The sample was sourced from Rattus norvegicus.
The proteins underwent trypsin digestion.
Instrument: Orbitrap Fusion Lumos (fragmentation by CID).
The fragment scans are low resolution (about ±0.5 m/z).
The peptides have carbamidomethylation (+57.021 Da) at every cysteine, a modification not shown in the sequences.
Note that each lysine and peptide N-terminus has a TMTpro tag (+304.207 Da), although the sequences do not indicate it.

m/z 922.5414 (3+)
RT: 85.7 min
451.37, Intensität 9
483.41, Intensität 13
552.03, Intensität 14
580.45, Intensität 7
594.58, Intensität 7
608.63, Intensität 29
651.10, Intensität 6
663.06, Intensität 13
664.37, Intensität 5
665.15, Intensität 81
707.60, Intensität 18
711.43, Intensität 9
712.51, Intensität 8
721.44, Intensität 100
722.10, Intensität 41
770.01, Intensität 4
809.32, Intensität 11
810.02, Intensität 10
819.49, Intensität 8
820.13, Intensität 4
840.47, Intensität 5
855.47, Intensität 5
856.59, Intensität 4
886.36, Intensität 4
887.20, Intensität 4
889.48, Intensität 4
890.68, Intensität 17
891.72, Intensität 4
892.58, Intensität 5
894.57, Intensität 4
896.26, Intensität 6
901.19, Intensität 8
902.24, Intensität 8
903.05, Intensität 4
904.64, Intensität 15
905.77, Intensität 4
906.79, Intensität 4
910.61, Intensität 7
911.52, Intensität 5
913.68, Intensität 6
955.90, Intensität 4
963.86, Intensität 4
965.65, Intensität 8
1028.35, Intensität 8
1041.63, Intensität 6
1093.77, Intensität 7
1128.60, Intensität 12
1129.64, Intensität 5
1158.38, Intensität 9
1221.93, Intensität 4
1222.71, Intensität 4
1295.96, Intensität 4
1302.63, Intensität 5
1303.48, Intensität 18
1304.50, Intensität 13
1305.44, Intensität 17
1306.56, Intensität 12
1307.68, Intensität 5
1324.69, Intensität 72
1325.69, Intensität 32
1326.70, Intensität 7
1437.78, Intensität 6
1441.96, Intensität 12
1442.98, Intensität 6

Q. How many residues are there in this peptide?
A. 16 residues in total.

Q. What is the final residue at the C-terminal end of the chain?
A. Lysine, symbol K.

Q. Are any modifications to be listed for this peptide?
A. Modifications to report: none.

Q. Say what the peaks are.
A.
y1 451.37
y2 580.45
y3 711.43
y4 840.47
y6 1041.63
y7 1128.60
y9 1324.69
y9²⁺ 663.06
y10 1437.78
y13²⁺ 901.19
b3 965.65
b3²⁺ 483.41
b4²⁺ 552.03
b5²⁺ 608.63
b6²⁺ 665.15
b7 1441.96
b7²⁺ 721.44
b8²⁺ 770.01
b9²⁺ 819.49
b12²⁺ 963.86
b13²⁺ 1028.35
b14²⁺ 1093.77
b15²⁺ 1158.38
y7 isotope 1129.64
y9 isotope 1325.69
b7 isotope 1442.98

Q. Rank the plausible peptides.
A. {"LKDHLLIPVSNSEMEK": "99%"}

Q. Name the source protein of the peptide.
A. N(G),N(G)-dimethylarginine dimethylaminohydrolase 1 (Ddah1, O08557), residues 252 to 267.

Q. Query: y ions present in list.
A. y1, y2, y3, y4, y6, y7, y9, y10 and y13.